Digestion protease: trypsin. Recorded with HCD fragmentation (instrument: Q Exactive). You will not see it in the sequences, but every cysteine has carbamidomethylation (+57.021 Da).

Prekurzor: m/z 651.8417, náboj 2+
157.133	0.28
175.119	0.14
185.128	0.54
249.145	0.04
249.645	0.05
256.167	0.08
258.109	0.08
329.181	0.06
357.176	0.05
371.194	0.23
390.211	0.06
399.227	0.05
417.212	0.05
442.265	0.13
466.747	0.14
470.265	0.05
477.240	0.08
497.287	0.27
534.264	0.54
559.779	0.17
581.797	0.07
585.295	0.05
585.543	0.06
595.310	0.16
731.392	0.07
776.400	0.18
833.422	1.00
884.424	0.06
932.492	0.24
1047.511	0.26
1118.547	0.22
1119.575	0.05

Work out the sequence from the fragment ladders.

The precursor is at m/z 651.8417, its charge is 2+, and its neutral mass is 1301.669 Da.

y series, read from the C-terminus, starting from water plus a proton (19.018):
y1 175.119: +156.101 = R
y3 390.211: +215.092 = tentatively N + T, or Q + S, order unknown
y4 477.240: +87.029 = S
y5 534.264: +57.024 = G
y(n) 776.400: +242.136 = tentatively E + L/I, or K + N, order unknown
y(n) 833.422: +57.022 = G
y(n) 932.492: +99.070 = V
y(n) 1047.511: +115.019 = D
y(n) 1118.547: +71.036 = A
MH+ - last y ion: 184.13 = tentatively A + L/I, order unknown

The b-ion series, read from the N-terminus, with a start of 1.007 (one proton):
b2 185.128: +184.121 = tentatively A + L/I, order unknown
b3 256.167: +71.039 = A
b4 371.194: +115.027 = D
b5 470.265: +99.071 = V

Result: (184.121 Da)ADVG(242.136 Da)GS(215.092 Da)R, incomplete where a mass is shown.

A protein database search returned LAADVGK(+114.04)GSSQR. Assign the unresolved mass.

LA weighs 184.121, for the gap of 184.121.
K(+114.04) weighs 242.138, for the gap of 242.136.
SQ weighs 215.091, for the gap of 215.092.
The peptide's calculated mass is 1301.669 Da.

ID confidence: 99%
Explained peaks:
m/z 175.12: y1
m/z 390.21: y3
m/z 477.24: y4
m/z 534.26: y5
m/z 776.40: y6
m/z 833.42: y7
m/z 417.21: y7 2+
m/z 932.49: y8
m/z 466.75: y8 2+
m/z 1047.51: y9
m/z 1118.55: y10
m/z 559.78: y10 2+
m/z 595.31: y11 2+
m/z 185.13: b2
m/z 256.17: b3
m/z 371.19: b4
m/z 470.27: b5
m/z 157.13: a2
m/z 442.27: a5
m/z 258.11: int. AAD
m/z 357.18: int. AADV